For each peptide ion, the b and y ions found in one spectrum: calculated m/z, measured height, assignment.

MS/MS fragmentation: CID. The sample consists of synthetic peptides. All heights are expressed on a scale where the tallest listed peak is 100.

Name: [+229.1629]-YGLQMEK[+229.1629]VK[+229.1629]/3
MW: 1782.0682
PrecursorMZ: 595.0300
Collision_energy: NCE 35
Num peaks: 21
188.642 3 y1 2+
376.276 57 y1
393.234 20 b1
416.805 78 y3 2+
450.255 16 b2
475.344 25 y2
481.326 18 y4 2+
546.846 25 y5 2+
563.339 28 b3
610.875 20 y6 2+
654.873 60 b7 2+
667.418 11 y7 2+
691.398 33 b4
695.928 100 y8 2+
704.407 51 b8 2+
822.438 8 b5
832.602 8 y3
951.481 25 b6
961.645 4 y4
1092.685 5 y5
1220.744 1 y6

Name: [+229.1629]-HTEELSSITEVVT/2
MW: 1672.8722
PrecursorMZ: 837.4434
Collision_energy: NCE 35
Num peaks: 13
507.259 1 b7 2+
563.801 2 b8 2+
614.325 7 b9 2+
661.377 1 y6
678.846 59 b10 2+
726.362 2 b4
728.380 100 b11 2+
777.914 43 b12 2+
926.478 2 b6
1013.510 2 b7
1126.594 8 b8
1227.642 2 b9
1356.684 2 b10

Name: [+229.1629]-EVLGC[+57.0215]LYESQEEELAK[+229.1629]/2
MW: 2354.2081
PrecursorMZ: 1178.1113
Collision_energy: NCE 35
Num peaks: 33
359.213 36 b1
376.276 43 y1
447.313 34 y2
458.281 65 b2
560.397 45 y3
571.365 63 b3
628.387 37 b4
689.440 34 y4
788.417 83 b5
818.482 42 y5
892.932 1 y13 2+
901.501 94 b6
947.525 52 y6
949.474 1 y14 2+
999.009 4 y15 2+
1064.565 89 b7
1075.583 24 y7
1162.615 82 y8
1193.607 67 b8
1280.639 28 b9
1291.658 61 y9
1408.698 24 b10
1454.721 100 y10
1537.741 30 b11
1567.805 43 y11
1666.783 26 b12
1727.836 20 y12
1784.857 83 y13
1795.826 30 b13
1897.941 39 y14
1908.910 27 b14
1979.947 33 b15
1997.010 15 y15

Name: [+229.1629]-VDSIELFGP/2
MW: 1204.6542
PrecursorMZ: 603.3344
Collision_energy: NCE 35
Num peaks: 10
173.092 11 y2
320.160 16 y3
433.245 7 y4
444.266 25 b2
562.287 4 y5
644.382 5 b4
773.424 20 b5
886.508 58 b6
1033.577 100 b7
1090.598 53 b8

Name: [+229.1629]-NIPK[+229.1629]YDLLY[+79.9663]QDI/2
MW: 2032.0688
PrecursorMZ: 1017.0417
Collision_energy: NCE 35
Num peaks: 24
344.213 10 b1
457.297 10 b2
554.350 1 b3
595.353 10 b6 2+
618.217 3 y4
651.895 4 b7 2+
708.437 16 b8 2+
731.301 5 y5
740.370 2 y9 2+
788.897 4 y10 2+
829.952 13 b9 2+
844.385 17 y6
845.439 8 y11 2+
893.981 27 b10 2+
911.608 33 b4
951.494 100 b11 2+
959.412 9 y7
1074.671 6 b5
1189.698 14 b6
1302.782 3 b7
1415.866 2 b8
1479.733 2 y9
1576.786 10 y10
1689.870 2 y11

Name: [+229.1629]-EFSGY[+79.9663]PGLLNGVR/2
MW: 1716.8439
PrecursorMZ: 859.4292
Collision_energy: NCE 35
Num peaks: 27
274.187 2 y2
331.209 27 y3
359.213 50 b1
413.251 1 y8 2+
445.252 20 y4
506.281 39 b2
558.336 30 y5
563.276 2 y10 2+
593.313 29 b3
606.792 3 y11 2+
650.335 22 b4
671.420 21 y6
680.326 2 y12 2+
728.441 8 y7
825.494 100 y8
893.364 71 b5
990.417 3 b6
1047.439 14 b7
1068.524 9 y9
1125.545 34 y10
1160.523 29 b8
1212.577 42 y11
1273.607 26 b9
1359.646 34 y12
1387.650 16 b10
1444.671 7 b11
1543.740 24 b12

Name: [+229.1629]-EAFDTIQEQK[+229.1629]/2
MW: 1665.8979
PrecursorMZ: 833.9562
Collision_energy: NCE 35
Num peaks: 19
359.213 19 b1
376.276 15 y1
430.250 17 b2
488.287 1 y6 2+
504.334 24 y2
577.318 14 b3
633.377 18 y3
692.345 100 b4
761.435 30 y4
793.393 21 b5
874.520 15 y5
906.477 17 b6
975.567 81 y6
1034.536 17 b7
1090.594 20 y7
1163.578 20 b8
1237.663 15 y8
1291.637 10 b9
1308.700 18 y9

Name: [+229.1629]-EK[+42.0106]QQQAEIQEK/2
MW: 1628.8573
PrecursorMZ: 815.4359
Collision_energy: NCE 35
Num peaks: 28
276.155 8 y2
323.674 2 y5 2+
359.213 9 b1
404.214 12 y3
423.222 3 y7 2+
457.251 31 b5 2+
492.769 50 b6 2+
517.298 28 y4
529.318 20 b2
551.280 2 y9 2+
557.291 14 b7 2+
613.833 4 b8 2+
636.333 7 y10 2+
646.341 18 y5
657.377 33 b3
717.378 23 y6
742.383 35 b10 2+
785.435 56 b4
845.436 4 y7
913.494 56 b5
973.495 3 y8
984.531 40 b6
1101.553 4 y9
1113.574 100 b7
1226.658 79 b8
1271.659 5 y10
1354.716 29 b9
1483.759 23 b10

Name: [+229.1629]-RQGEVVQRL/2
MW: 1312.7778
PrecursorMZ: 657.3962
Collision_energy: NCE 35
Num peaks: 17
288.203 1 y2
350.701 3 b4 2+
386.271 10 b1
400.735 2 y7 2+
416.262 1 y3
449.769 3 b6 2+
514.330 14 b2
515.330 7 y4
571.351 30 b3
591.849 100 b8 2+
614.398 21 y5
700.394 19 b4
799.462 4 b5
800.462 7 y7
898.531 6 b6
928.521 16 y8
1026.589 8 b7

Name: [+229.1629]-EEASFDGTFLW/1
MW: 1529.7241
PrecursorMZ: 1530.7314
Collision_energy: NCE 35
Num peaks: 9
488.255 6 b2
559.292 6 b3
646.325 8 b4
793.393 8 b5
908.420 100 b6
965.441 9 b7
1066.489 24 b8
1213.557 50 b9
1326.641 100 b10

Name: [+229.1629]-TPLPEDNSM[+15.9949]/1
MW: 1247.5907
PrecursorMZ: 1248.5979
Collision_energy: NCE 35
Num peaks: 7
541.355 21 b3
708.250 25 y6
767.450 9 b5
882.477 100 b6
918.387 43 y8
996.520 11 b7
1083.552 15 b8